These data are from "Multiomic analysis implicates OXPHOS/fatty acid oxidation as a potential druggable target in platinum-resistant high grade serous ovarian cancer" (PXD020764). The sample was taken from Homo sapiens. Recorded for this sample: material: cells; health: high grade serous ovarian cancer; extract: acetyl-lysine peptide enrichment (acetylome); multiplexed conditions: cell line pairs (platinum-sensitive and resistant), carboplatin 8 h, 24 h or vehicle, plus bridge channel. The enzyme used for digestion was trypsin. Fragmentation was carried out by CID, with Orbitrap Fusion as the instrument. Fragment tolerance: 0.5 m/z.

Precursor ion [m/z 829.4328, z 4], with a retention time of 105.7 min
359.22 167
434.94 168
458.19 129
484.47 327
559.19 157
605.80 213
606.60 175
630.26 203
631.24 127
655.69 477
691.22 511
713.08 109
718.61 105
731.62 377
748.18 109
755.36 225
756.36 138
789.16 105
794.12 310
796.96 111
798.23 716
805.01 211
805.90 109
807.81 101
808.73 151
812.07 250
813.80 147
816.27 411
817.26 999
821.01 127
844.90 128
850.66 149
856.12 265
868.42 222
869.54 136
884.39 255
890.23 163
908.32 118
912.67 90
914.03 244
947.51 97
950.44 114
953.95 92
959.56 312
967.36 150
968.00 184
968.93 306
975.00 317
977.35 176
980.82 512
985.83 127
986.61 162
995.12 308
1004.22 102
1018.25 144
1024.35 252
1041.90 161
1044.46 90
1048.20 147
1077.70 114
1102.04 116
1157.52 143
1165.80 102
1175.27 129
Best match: [TMT6plex]-NIGAK[Acetyl]LVQDVANNTNEEAGDGTTTATVLAR, probability 99%
Bond coverage: 13 of 29
From protein: 60 kDa heat shock protein, mitochondrial (HSPD1, P10809)
Measured neutral mass: 3313.702 Da
Stretches of unproven order: N1-K5, Q8-D9, T14-N15, E16-T23, L28-R30
Labelled peaks: 359.22 -> y(3), 458.19 -> y(4), 559.19 -> y(5), 630.26 -> y(6), 731.62 -> y(7), 755.36 -> b(5), 868.42 -> b(6), 434.94 -> b(6)++, 484.47 -> b(7)++, 605.80 -> b(9)++, 655.69 -> b(10)++, 691.22 -> b(11)++, 805.01 -> b(13)++, 912.67 -> b(15)++, 968.00 -> y(19)++ or b(16)-H2O++, 756.36 -> b(5) isotope, 869.54 -> b(6) isotope